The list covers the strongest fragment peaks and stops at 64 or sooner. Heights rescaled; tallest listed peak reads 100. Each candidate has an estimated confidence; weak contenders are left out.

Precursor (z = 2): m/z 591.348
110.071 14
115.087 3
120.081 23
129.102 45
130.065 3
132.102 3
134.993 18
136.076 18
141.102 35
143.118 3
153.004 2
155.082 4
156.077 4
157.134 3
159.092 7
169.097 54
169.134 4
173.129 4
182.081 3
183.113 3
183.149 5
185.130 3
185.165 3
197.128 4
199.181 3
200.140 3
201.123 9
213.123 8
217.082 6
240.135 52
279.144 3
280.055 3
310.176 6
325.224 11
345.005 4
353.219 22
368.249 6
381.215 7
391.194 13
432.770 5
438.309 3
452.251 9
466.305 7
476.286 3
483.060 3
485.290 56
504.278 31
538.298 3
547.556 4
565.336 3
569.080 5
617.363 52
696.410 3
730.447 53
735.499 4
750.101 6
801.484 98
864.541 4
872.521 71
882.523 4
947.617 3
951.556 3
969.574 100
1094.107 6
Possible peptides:
  (+42.01)-AVPAALILRES: 0.99
Modified residues: acetylation on the N-terminus | Theoretical neutral mass: 1180.6816 Da | Backbone bonds with an ion: 7 of 10 | Protein's organism: Homo sapiens | Observed mass: 1180.681 Da | Order not fixed by the main ion series: A1-V2, R9-S11
Peak annotations:
110.071 14 ?
115.087 3 ?
120.081 23 ?
129.102 45 ?
130.065 3 ?
132.102 3 ?
134.993 18 ?
136.076 18 ?
141.102 35 internal PA-CO
143.118 3 ?
153.004 2 ?
155.082 4 ?
156.077 4 ?
157.134 3 ?
159.092 7 ?
169.097 54 internal PA
169.134 4 internal VP-CO
173.129 4 ?
182.081 3 ?
183.113 3 ?
183.149 5 ?
185.130 3 a2
185.165 3 ?
197.128 4 internal VP
199.181 3 ?
200.140 3 ?
201.123 9 ?
213.123 8 b2
217.082 6 y2-H2O
240.135 52 internal PAA
279.144 3 ?
280.055 3 ?
310.176 6 b3
325.224 11 ?
345.005 4 ?
353.219 22 a4
368.249 6 ?
381.215 7 b4
391.194 13 y3
432.770 5 ?
438.309 3 ?
452.251 9 b5
466.305 7 internal PAALI
476.286 3 y9-H2O^2
483.060 3 ?
485.290 56 y9^2
504.278 31 y4
538.298 3 ?
547.556 4 ?
565.336 3 b6
569.080 5 ?
617.363 52 y5
696.410 3 ?
730.447 53 y6
735.499 4 ?
750.101 6 ?
801.484 98 y7
864.541 4 ?
872.521 71 y8
882.523 4 ?
947.617 3 ?
951.556 3 y9-H2O
969.574 100 y9
1094.107 6 ?

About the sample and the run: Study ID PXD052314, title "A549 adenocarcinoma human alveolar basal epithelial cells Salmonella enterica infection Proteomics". Species in the dataset: Escherichia coli and Homo sapiens. The study asks whether proteasome-derived peptides act as antimicrobial defense peptides and how proteasome composition changes during bacterial infection. A549 lung epithelial cells were infected with Salmonella enterica for 1 or 4 hours in triplicate and analysed by whole-cell shotgun proteomics, peptidomics of proteasome-derived peptides (MAPP) and proteasome pull-down proteomics. The sample: strain: A549; material: cells. The analysis was done without digesting the sample with a protease. Recorded with HCD fragmentation (instrument: Orbitrap Exploris 480).